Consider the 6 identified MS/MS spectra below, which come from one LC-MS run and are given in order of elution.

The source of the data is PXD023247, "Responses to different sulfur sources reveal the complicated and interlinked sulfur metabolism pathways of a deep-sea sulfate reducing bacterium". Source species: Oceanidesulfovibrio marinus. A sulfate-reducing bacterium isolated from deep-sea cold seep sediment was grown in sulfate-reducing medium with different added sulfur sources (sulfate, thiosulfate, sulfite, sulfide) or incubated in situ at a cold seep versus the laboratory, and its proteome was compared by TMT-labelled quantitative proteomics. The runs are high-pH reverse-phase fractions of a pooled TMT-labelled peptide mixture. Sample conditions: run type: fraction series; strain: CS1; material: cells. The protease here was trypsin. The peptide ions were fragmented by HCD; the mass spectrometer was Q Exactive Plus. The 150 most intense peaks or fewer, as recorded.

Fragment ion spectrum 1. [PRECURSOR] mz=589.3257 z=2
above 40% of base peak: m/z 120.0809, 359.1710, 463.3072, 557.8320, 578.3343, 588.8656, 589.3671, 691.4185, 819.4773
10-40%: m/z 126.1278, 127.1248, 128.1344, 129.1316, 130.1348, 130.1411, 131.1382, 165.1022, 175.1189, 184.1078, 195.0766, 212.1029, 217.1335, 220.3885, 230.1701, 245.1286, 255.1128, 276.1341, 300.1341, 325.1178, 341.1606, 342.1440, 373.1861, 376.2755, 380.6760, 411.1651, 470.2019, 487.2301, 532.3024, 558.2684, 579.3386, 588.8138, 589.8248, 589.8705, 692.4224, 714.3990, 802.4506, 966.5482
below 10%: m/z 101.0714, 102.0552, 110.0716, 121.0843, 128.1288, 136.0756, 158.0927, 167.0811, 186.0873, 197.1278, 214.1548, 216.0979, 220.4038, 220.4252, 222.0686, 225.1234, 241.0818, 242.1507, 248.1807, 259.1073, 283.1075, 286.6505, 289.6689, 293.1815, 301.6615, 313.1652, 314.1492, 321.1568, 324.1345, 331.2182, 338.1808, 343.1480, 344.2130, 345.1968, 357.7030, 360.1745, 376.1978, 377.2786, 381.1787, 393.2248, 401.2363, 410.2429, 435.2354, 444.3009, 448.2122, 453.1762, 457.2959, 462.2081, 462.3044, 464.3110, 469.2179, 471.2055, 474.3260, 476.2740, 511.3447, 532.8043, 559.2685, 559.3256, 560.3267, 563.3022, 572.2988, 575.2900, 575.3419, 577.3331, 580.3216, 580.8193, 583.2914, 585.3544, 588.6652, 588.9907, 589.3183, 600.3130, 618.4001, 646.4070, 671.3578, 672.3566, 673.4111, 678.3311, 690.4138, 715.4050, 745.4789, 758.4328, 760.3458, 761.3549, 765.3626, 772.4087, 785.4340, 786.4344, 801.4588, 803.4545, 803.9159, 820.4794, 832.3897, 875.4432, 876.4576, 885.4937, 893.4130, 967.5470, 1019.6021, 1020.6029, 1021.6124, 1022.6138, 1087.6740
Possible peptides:
#1 NPFQLDSK[TMT6plex] | 0.99
Assignments: 120.08 [immonium F] | 463.31 [y2+] | 691.42 [y4+] | 578.33 [y3+] | 819.48 [y5+] | 359.17 [b3+] | 342.14 [b3-NH3+] | 126.13 [reporter ion] | 376.28 [y1+] | 130.14 [reporter ion] | 230.17 [whole tag] | 212.10 [b2+] | 341.16 [b3-H2O+] | 127.12 [reporter ion] | 130.13 [reporter ion] | 128.13 [reporter ion] | 131.14 [reporter ion] | 129.13 [reporter ion] | 276.13 [internal FQ] | 802.45 [y5-NH3+] | 184.11 [a2+] | 373.19 [internal PFQ] | 692.42 [y4+ isotope] | 966.55 [y6+] | 217.13 [internal PF-CO] | 245.13 [internal PF] | 487.23 [b4+] | 579.34 [y3+ isotope] | 195.08 [b2-NH3+] | 532.30 [y7++] | 470.20 [b4-NH3+] | 101.07 [immonium Q] | 820.48 [y5+ isotope] | 967.55 [y6+ isotope] | 464.31 [y2+ isotope] | 801.46 [y5-H2O+] | 803.45 [y5-NH3+ isotope] | 343.15 [b3-NH3+ isotope] | 532.80 [y7++ isotope] | 560.33 [y3-H2O+] | 121.08 [immonium F isotope] | 401.24 [y5-H2O++] | 128.13 [reporter ion] | 377.28 [y1+ isotope] | 673.41 [y4-H2O+] | 214.15 [internal QL-CO] | 360.17 [b3+ isotope] | 580.82 [p-H2O++ isotope] | 580.32 [p-H2O++] | 583.29 [b5-NH3+] | 469.22 [b4-H2O+] | 471.21 [b4-NH3+ isotope] | 410.24 [y5++] | 600.31 [b5+] | 242.15 [internal QL]

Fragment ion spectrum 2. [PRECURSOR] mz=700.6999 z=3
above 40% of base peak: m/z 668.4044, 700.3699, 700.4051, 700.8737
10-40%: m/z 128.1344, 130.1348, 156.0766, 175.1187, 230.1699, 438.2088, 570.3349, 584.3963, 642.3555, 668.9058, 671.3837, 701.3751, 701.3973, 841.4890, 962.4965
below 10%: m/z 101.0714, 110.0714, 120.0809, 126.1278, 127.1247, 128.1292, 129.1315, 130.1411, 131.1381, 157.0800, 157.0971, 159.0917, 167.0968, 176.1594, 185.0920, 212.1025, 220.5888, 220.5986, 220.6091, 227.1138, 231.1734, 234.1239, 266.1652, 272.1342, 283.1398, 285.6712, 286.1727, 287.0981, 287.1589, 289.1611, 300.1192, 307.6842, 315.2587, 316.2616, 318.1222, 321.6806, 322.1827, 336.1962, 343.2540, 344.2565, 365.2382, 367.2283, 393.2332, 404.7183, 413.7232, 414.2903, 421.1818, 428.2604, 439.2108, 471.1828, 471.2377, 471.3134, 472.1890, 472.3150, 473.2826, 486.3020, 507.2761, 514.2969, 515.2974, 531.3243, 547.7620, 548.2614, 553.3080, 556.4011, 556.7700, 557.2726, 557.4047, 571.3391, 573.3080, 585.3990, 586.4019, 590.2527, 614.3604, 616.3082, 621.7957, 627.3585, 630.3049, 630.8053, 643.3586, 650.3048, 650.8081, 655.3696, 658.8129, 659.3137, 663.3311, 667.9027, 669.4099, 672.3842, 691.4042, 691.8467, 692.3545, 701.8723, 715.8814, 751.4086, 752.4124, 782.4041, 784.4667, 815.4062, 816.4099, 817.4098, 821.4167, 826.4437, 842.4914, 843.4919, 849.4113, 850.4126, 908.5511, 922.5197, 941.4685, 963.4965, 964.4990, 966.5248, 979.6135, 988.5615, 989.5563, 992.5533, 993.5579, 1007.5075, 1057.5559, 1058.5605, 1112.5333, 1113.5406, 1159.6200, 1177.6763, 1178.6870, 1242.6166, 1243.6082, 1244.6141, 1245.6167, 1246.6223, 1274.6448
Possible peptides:
#1 [TMT6plex]-HFQPSN[Deamidated]GNFGLTPALNR | 0.99
Assignments: 642.36 [b3+] | 570.33 [y5+] | 841.49 [y8+] | 230.17 [whole tag] | 671.38 [y6+] | 175.12 [y1+] | 128.13 [reporter ion] | 130.13 [reporter ion] | 643.36 [b3+ isotope] | 126.13 [reporter ion] | 127.12 [reporter ion] | 120.08 [immonium F] | 131.14 [reporter ion] | 130.14 [reporter ion] | 514.30 [b2+] | 367.23 [b1+] | 556.77 [b8++] | 321.68 [b3++] | 842.49 [y8+ isotope] | 285.67 [y5++] | 129.13 [reporter ion] | 571.34 [y5+ isotope] | 110.07 [immonium H] | 471.18 [internal PSN[Deamidated]GN] | 784.47 [y7+] | 658.81 [b10++] | 988.56 [y9+] | 614.36 [a3+] | 672.38 [y6+ isotope] | 659.31 [b10++ isotope] | 630.30 [b9++] | 650.30 [b10-NH3++] | 548.26 [b8-NH3++] | 322.18 [b3++ isotope] | 286.17 [y5++ isotope] | 1112.53 [b8+] | 557.27 [b8++ isotope] | 630.81 [b9++ isotope] | 404.72 [b5-H2O++] | 471.24 [b6++] | 287.10 [internal N[Deamidated]GN] | 473.28 [y4+] | 553.31 [y5-NH3+] | 989.56 [y9+ isotope] | 547.76 [b8-H2O++] | 300.12 [internal PSN[Deamidated]] | 826.44 [b5+] | 336.20 [y6++] | 843.49 [y8+ 2nd isotope] | 941.47 [b6+] | 272.13 [y2-NH3+] | 1113.54 [b8+ isotope] | 1274.64 [y12+] | 231.17 [whole tag isotope] | 1159.62 [y11+] | 486.30 [a2+] | 289.16 [y2+] | 128.13 [reporter ion] | 650.81 [b10-NH3++ isotope] | 413.72 [b5++] | 621.80 [b9-NH3++] | 515.30 [b2+ isotope] | 472.19 [internal PSN[Deamidated]GN isotope] | 101.07 [immonium Q]

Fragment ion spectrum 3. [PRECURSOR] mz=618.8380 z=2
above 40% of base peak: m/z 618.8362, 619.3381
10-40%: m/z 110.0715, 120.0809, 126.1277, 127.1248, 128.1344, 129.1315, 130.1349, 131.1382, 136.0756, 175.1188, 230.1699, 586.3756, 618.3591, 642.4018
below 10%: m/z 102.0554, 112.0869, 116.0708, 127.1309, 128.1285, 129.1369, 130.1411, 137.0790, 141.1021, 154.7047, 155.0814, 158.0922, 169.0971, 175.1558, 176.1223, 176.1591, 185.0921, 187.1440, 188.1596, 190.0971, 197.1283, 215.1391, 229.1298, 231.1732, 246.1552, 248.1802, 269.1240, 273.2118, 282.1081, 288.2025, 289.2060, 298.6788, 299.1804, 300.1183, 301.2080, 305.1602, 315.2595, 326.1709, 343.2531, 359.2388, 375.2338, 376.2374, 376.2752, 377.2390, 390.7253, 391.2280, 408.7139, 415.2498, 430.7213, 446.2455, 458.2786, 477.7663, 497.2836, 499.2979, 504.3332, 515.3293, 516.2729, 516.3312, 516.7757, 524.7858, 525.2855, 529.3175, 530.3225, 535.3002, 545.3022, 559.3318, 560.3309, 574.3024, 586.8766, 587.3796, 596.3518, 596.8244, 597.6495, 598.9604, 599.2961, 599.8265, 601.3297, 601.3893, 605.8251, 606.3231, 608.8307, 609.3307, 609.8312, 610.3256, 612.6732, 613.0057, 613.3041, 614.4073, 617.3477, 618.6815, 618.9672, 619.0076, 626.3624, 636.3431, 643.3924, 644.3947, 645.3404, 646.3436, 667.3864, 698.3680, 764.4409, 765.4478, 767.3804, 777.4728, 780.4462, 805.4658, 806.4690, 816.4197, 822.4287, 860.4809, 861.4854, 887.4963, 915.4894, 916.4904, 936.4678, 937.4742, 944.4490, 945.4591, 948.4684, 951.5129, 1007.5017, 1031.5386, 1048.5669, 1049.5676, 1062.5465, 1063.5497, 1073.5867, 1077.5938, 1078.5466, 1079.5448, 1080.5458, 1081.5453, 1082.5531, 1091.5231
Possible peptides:
#1 [TMT6plex]-ANWTGGVFR | 0.99
Assignments: 618.84 [p++] | 619.34 [p++ isotope] | 129.13 [reporter ion] | 175.12 [y1+] | 130.13 [reporter ion] | 126.13 [reporter ion] | 230.17 [whole tag] | 127.12 [reporter ion] | 120.08 [immonium F] | 128.13 [reporter ion] | 131.14 [reporter ion] | 130.14 [reporter ion] | 158.09 [y1-NH3+] | 305.16 [y2-NH3+] | 915.49 [b7+] | 816.42 [b6+] | 301.21 [b1+] | 610.33 [p-NH3++] | 936.47 [y8+] | 415.25 [b2+] | 128.13 [reporter ion] | 887.50 [a7+] | 273.21 [a1+] | 112.09 [immonium R-NH3] | 636.34 [y6+] | 1062.55 [b8+] | 127.13 [reporter ion] | 176.12 [y1+ isotope] | 601.33 [b3+] | 1063.55 [b8+ isotope] | 535.30 [y5+] | 231.17 [whole tag isotope] | 129.14 [reporter ion] | 822.43 [y7+] | 916.49 [b7+ isotope] | 937.47 [y8+ isotope]

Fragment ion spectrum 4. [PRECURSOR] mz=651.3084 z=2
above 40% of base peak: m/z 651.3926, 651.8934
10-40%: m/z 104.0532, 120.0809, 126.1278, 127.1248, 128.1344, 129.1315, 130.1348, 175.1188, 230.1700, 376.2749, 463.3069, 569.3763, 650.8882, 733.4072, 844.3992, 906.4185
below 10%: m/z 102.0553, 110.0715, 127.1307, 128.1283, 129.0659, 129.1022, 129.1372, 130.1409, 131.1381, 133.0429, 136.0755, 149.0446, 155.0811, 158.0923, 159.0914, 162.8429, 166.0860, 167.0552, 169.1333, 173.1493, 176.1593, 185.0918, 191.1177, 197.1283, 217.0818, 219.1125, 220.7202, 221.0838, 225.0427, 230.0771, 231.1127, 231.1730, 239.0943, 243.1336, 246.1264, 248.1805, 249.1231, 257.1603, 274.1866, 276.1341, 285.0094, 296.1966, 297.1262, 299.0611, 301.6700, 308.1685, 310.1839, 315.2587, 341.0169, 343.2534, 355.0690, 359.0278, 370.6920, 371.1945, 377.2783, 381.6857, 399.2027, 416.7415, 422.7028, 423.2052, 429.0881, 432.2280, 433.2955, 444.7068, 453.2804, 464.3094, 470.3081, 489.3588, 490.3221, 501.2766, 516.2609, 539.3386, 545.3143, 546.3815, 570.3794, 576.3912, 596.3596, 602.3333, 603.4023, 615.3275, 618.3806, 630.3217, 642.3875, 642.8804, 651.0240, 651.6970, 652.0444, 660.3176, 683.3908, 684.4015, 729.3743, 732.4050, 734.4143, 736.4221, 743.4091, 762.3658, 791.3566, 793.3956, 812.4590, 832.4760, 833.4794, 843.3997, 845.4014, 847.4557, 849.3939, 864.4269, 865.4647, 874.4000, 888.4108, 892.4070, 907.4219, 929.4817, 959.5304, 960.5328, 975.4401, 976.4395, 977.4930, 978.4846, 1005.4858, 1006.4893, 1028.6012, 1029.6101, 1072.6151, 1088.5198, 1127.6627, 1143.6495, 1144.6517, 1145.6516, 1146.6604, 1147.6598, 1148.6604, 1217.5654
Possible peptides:
#1 [TMT6plex]-SDLGC[Carbamidomethyl]SGVMF | 0.95
Assignments: 126.13 [reporter ion] | 230.17 [whole tag] | 104.05 [immonium M] | 129.13 [reporter ion] | 906.42 [b7+] | 130.13 [reporter ion] | 128.13 [reporter ion] | 127.12 [reporter ion] | 120.08 [immonium F] | 131.14 [reporter ion] | 130.14 [reporter ion] | 297.13 [y2+] | 1005.49 [b8+] | 977.49 [a8+] | 166.09 [y1+] | 133.04 [immonium C(cam)] | 907.42 [b7+ isotope] | 602.33 [b4+] | 432.23 [b2+] | 545.31 [b3+] | 762.37 [b5+] | 1006.49 [b8+ isotope] | 849.39 [b6+] | 128.13 [reporter ion] | 127.13 [reporter ion] | 888.41 [b7-H2O+] | 231.17 [whole tag isotope] | 129.14 [reporter ion]

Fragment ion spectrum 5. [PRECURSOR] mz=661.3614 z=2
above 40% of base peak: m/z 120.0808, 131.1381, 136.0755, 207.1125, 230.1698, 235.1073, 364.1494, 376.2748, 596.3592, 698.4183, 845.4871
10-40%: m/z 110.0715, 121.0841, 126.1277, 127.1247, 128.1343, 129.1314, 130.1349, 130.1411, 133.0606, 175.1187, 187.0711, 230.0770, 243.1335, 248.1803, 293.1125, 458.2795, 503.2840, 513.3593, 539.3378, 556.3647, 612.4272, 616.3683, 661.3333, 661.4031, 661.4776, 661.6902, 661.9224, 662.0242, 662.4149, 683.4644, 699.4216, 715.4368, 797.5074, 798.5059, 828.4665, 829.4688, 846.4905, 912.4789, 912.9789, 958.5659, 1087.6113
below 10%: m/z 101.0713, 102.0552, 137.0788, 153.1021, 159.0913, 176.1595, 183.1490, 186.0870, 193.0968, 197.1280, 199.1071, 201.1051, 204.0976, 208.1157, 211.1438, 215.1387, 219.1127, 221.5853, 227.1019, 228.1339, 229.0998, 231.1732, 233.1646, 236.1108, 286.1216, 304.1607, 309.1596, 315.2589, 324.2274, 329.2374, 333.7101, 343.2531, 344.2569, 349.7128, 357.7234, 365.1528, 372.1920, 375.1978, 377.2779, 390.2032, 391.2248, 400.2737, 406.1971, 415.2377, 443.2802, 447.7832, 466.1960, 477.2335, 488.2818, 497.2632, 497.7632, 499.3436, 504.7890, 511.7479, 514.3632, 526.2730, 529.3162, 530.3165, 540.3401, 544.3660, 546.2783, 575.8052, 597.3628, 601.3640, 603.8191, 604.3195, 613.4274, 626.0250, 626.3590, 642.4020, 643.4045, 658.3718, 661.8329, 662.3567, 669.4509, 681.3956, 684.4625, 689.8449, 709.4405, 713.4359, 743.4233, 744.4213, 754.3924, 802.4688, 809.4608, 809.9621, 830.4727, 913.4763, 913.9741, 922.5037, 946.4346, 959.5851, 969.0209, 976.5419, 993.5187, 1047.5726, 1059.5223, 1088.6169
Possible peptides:
#1 AYELFPILAER | 0.99
Assignments: 698.42 [y6+] | 207.11 [a2+] | 120.08 [immonium F] | 235.11 [b2+] | 136.08 [immonium Y] | 131.14 [reporter ion] | 364.15 [b3+] | 845.49 [y7+] | 130.14 [reporter ion] | 127.12 [reporter ion] | 129.13 [reporter ion] | 126.13 [reporter ion] | 699.42 [y6+ isotope] | 130.13 [reporter ion] | 175.12 [y1+] | 128.13 [reporter ion] | 828.47 [y7-NH3+] | 846.49 [y7+ isotope] | 958.57 [y8+] | 1087.61 [y9+] | 293.11 [internal YE] | 121.08 [immonium F isotope] | 243.13 [internal EL] | 349.71 [y6++] | 236.11 [b2+ isotope] | 208.12 [a2+ isotope] | 211.14 [internal PI] | 215.14 [internal EL-CO] | 365.15 [b3+ isotope] | 1088.62 [y9+ isotope] | 477.23 [b4+] | 488.28 [y4+] | 102.06 [immonium E] | 183.15 [internal PI-CO] | 406.20 [internal YEL] | 375.20 [y3+] | 324.23 [internal PIL] | 137.08 [immonium Y isotope] | 681.40 [y6-NH3+] | 390.20 [internal ELF] | 601.36 [y5+] | 372.19 [internal ELF-H2O] | 304.16 [y2+]

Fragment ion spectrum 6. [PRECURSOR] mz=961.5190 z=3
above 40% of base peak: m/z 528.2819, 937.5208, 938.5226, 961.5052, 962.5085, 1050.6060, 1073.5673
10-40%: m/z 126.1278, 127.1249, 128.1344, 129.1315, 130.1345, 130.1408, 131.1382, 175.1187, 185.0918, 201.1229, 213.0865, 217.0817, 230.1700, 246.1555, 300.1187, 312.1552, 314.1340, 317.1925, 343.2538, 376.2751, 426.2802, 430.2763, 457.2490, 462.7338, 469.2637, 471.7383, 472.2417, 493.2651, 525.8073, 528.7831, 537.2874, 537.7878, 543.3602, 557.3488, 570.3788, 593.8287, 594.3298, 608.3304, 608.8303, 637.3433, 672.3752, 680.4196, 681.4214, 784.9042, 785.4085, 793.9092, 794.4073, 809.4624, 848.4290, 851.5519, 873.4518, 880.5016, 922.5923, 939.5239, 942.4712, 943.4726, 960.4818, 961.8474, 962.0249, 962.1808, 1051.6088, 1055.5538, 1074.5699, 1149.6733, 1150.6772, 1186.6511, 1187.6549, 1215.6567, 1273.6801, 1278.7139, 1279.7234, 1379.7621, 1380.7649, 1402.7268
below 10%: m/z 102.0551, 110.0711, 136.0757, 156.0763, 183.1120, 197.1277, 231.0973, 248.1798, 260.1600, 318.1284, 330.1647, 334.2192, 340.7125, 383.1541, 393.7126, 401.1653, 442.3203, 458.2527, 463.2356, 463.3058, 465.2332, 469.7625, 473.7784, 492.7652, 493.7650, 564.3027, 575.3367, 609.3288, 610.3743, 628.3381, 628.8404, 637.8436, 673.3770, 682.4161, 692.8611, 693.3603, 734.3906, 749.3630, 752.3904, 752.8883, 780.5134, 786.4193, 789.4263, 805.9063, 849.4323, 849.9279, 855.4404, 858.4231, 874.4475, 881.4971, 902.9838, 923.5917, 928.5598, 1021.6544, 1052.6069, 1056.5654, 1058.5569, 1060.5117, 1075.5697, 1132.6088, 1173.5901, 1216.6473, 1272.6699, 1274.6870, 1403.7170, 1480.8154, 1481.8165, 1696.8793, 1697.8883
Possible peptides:
#1 [TMT6plex]-LVDN[Deamidated]GGSSILSETTEVIGAEHLLAAR | 0.99
Assignments: 937.52 [y9+] | 1050.61 [y10+] | 1073.57 [b9+] | 938.52 [y9+ isotope] | 1186.65 [b10+] | 1051.61 [y10+ isotope] | 1074.57 [b9+ isotope] | 942.47 [b8-H2O+] | 1149.67 [y11+] | 680.42 [y6+] | 175.12 [y1+] | 317.19 [y3+] | 1187.65 [b10+ isotope] | 230.17 [whole tag] | 880.50 [y8+] | 469.26 [y9++] | 1150.68 [y11+ isotope] | 430.28 [y4+] | 1379.76 [y13+] | 1278.71 [y12+] | 246.16 [y2+] | 525.81 [y10++] | 217.08 [internal SE] | 943.47 [b8-H2O+ isotope] | 672.38 [b4+] | 809.46 [y7+] | 1055.55 [b9-H2O+] | 130.13 [reporter ion] | 1273.68 [b11+] | 201.12 [internal SI] | 312.16 [internal LSE-H2O] | 130.14 [reporter ion] | 939.52 [y9+ 2nd isotope] | 213.09 [internal ET-H2O] | 127.12 [reporter ion] | 1279.72 [y12+ isotope] | 126.13 [reporter ion] | 343.25 [b1+] | 557.35 [b3+] | 131.14 [reporter ion] | 543.36 [y5+] | 1402.73 [b12+] | 129.13 [reporter ion] | 1380.76 [y13+ isotope] | 128.13 [reporter ion] | 873.45 [b7+] | 300.12 [internal SET-H2O] | 681.42 [y6+ isotope] | 1481.82 [y14+ isotope] | 231.10 [internal ET] | 330.16 [internal LSE] | 1052.61 [y10+ 2nd isotope] | 1075.57 [b9+ 2nd isotope] | 1056.57 [b9-H2O+ isotope] | 1480.82 [y14+] | 1696.88 [y16+] | 442.32 [b2+] | 575.34 [y11++] | 1697.89 [y16+ isotope] | 469.76 [y9++ isotope] | 881.50 [y8+ isotope] | 318.13 [internal SET] | 102.06 [immonium E] | 340.71 [y6++] | 183.11 [internal SI-H2O] | 874.45 [b7+ isotope] | 673.38 [b4+ isotope] | 110.07 [immonium H] | 1274.69 [b11+ isotope] | 855.44 [b7-H2O+]